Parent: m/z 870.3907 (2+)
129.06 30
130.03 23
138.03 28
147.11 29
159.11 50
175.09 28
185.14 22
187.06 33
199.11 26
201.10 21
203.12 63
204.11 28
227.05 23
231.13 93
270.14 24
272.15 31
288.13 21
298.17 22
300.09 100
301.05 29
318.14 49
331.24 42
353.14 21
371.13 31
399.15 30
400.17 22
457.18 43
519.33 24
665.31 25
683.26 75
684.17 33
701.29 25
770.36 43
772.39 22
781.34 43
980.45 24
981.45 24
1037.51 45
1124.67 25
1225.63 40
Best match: TESVTSGPLSPEGS[Phospho]PSK
Confidence: 98%
Elemental formula: C69H115N18O32P
Theoretical neutral mass: 1738.7662 Da
Precursor mass error: +0.3 ppm
Intensity explained: 61%
Protein match: Beta-adducin (Add2, Q9QYB8)
Fragment annotation: {"b3-H2O": 300.09, "b2": 231.13, "y7-H3PO4": 683.26, "a2": 203.12, "b3": 318.14, "y11-H3PO4": 1037.51, "y7": 781.34, "y5-H3PO4": 457.18, "y8-H3PO4": 770.36, "y3": 331.24, "y13-H3PO4": 1225.63, "y7-H3PO4 isotope": 684.17, "b4-H2O": 399.15, "y1-H2O": 129.06, "y1": 147.11, "y12-H3PO4": 1124.67, "y10-H3PO4": 980.45, "y9": 981.45, "y11-H3PO4 2+": 519.33}

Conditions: Source organism: Mus musculus. Data were collected on Orbitrap Fusion Lumos. MS2 resolution: low (0.5 m/z tolerance).